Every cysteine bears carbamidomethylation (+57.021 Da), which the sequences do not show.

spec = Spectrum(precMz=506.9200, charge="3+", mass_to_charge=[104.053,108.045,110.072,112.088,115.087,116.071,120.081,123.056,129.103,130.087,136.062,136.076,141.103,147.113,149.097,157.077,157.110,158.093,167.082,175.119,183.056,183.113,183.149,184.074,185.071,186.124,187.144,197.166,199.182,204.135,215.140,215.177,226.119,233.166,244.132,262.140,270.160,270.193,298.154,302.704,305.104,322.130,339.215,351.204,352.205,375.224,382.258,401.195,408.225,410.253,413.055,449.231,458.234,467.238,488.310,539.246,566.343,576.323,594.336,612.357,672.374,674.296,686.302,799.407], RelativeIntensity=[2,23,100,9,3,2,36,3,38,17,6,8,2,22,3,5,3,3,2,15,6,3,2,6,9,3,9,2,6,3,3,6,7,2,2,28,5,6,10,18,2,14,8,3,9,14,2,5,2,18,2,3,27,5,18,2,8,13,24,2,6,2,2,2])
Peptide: no confident match
Measured neutral mass: 1517.738 Da

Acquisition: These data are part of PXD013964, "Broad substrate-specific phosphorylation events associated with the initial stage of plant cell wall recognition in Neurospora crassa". Source species: Neurospora crassa. Sample conditions: strain: FGSC 2489; genotype: wild type; medium: Vogel's salts, pre-grown on 2% sucrose; treatment: D-xylose; dose: 2 mM; time: 2 minute; extract: IMAC phosphopeptide enrichment. MS/MS acquired on Q Exactive.